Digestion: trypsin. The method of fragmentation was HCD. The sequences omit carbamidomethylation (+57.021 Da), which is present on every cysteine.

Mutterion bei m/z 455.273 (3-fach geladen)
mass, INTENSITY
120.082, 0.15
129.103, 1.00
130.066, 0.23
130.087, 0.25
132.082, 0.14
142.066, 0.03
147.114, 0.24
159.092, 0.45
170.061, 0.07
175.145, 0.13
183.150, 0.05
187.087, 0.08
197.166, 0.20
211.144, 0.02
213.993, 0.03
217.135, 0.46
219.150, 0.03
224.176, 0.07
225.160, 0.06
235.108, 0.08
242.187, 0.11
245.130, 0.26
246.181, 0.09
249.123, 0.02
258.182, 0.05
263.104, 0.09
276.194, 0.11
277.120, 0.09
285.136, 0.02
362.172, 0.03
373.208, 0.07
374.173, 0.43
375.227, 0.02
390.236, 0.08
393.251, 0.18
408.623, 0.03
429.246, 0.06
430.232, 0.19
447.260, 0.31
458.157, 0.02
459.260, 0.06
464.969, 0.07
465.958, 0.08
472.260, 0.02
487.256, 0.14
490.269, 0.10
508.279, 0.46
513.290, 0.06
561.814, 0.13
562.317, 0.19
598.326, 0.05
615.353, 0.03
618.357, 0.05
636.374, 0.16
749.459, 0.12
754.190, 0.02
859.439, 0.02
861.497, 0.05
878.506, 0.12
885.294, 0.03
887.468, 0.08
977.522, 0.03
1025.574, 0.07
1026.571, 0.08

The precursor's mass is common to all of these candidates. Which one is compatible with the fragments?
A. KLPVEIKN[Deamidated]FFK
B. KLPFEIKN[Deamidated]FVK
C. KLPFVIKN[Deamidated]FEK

B
The counts of b and y ions that match are 6 for A, 13 for B and 7 for C.

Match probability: 0.99
Matched peaks: y_1 = 147.114; y_2 = 246.181; y_3 = 393.251; y_4 = 508.279; y_5 = 636.374; y_6 = 749.459; y_7 = 878.506; y_8 = 1025.574; y_8(2+) = 513.290; y_9(2+) = 561.814; y_10(2+) = 618.357; b_2 = 242.187; b_5 = 615.353; y_1-18 = 129.103; y_1-17 = 130.087; y_4-18 = 490.269; b_2-18 = 224.176; b_2-17 = 225.160; b_5-17 = 598.326; internal N[Deamidated]FV = 362.172; internal PFE = 374.173; internal LPFE = 487.256; immonium F = 120.082; y_8 isotope = 1026.571